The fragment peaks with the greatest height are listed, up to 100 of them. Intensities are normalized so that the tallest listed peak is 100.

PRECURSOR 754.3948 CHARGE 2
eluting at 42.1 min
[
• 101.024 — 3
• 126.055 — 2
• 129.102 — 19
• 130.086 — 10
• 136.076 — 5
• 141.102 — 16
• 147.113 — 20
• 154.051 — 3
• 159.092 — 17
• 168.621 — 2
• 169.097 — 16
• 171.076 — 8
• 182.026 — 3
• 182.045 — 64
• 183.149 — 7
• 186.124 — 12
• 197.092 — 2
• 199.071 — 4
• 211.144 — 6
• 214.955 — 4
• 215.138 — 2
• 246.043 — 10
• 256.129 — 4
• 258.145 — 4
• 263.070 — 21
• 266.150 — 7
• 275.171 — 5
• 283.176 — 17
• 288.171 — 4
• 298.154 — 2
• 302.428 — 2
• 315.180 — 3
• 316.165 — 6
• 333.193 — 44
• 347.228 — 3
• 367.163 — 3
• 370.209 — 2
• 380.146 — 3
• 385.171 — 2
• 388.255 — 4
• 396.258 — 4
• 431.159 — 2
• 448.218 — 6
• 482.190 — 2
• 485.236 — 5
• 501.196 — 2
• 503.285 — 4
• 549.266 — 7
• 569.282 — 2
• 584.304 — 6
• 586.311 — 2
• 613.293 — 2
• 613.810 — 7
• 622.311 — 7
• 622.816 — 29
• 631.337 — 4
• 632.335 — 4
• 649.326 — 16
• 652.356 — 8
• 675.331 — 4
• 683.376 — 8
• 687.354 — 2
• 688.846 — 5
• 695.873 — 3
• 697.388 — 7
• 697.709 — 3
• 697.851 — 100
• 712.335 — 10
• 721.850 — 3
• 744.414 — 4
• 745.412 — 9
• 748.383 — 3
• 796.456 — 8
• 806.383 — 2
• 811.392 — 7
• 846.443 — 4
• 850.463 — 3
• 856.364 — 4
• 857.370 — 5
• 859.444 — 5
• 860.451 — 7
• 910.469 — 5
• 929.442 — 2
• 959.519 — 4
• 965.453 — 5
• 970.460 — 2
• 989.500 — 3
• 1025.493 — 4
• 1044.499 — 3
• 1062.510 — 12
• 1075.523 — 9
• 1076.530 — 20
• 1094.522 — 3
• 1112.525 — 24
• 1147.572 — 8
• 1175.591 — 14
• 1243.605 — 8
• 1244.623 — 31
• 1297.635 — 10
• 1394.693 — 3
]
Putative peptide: IPK(cam)SDVVYTDWK, good
Modifications: carbamidomethylation on K3
Chemical formula: C70H106N16O21
Mass error: +2.1 ppm
Intensity explained: 48%
Protein match: Alpha-1-acid glycoprotein 1 (ORM1, P02763)
Taxon: Homo sapiens
Stretches of unproven order: none
Marked peaks: 697.851 y11++, 333.193 y2, 1112.525 y9, 147.113 y1, 129.102 y1-H2O, 283.176 internal PK(cam), 159.092 imm W, 649.326 y10++, 1175.591 b10, 1297.635 y10, 712.335 y5, 130.086 y1-NH3, 796.456 b7, 683.376 internal PK(cam)SDVV, 697.388 b6, 549.266 y4, 811.392 y6, 183.149 a2, 448.218 y3, 316.165 y2-NH3, 584.304 internal PK(cam)SDV, 211.144 b2, 136.076 imm Y, 485.236 internal PK(cam)SD, 688.846 y11-H2O++, 910.469 y7, 959.519 b8, 396.258 b3, 1025.493 y8, 380.146 internal YTD, 315.180 y2-H2O, 1094.522 y9-H2O, 1394.693 y11, 370.209 internal PK(cam)S

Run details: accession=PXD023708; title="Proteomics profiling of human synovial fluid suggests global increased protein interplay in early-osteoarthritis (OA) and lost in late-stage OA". The sample was obtained from Homo sapiens. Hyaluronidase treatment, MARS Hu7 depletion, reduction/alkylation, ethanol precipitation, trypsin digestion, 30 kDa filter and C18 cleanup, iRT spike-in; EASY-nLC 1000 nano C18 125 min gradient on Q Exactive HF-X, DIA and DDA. Experimental condition: material: synovial fluid; clinical group: knee osteoarthritis. The proteins had been digested by trypsin. Mass spectrometer Q Exactive HF-X, fragmentation HCD.